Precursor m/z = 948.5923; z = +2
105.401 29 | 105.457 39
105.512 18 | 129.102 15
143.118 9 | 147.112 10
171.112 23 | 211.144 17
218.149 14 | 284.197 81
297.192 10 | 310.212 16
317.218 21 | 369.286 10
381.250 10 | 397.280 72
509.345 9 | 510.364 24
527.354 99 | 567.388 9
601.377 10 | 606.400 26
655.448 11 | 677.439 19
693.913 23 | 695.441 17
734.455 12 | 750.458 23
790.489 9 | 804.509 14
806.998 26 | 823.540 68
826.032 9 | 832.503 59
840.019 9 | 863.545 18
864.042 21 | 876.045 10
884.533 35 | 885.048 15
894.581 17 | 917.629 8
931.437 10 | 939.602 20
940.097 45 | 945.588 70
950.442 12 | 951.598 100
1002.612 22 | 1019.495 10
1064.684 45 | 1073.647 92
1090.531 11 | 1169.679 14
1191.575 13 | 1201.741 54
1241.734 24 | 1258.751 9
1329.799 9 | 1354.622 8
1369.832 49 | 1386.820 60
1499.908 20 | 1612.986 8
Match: AVILLGQHIGAPAKPIVAK (low) / AVILLGQHIGAPAKPLVAK (low)
These differ only by I and L, which have the same mass.
Observed mass: 1895.170 Da
Matched peaks, taking the likeliest candidate: 129.102 [y1-H2O+], 143.118 [a2+], 147.112 [y1+], 171.112 [b2+], 211.144 [int(PI)], 218.149 [y2+], 284.197 [b3+], 297.192 [int(PAK)], 310.212 [int(PIV)], 317.218 [y3+], 369.286 [a4+], 381.250 [int(PIVA)], 397.280 [b4+], 510.364 [b5+], 527.354 [y5+], 567.388 [b6+], 601.377 [y12++], 606.400 [int(PAKPIV)], 655.448 [y6+], 677.439 [b7-H2O+], 693.913 [y14++], 695.441 [b7+], 750.458 [y15++], 790.489 [b16++], 804.509 [a8+], 806.998 [y16++], 823.540 [y8+], 832.503 [b8+], 840.019 [b17++], 863.545 [y17++], 864.042 [y17++ isotope], 894.581 [y9+], 945.588 [b9+], 951.598 [y10+], 1002.612 [b10+], 1064.684 [y11+], 1073.647 [b11+], 1201.741 [y12+], 1241.734 [b13+], 1329.799 [y13+], 1369.832 [b14+], 1386.820 [y14+], 1499.908 [y15+], 1612.986 [y16+]

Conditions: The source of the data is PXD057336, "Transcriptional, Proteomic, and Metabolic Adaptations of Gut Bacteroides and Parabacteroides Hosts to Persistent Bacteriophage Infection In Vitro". Protein digestion was performed with trypsin. Fragmentation: HCD; instrument: Orbitrap Exploris 480.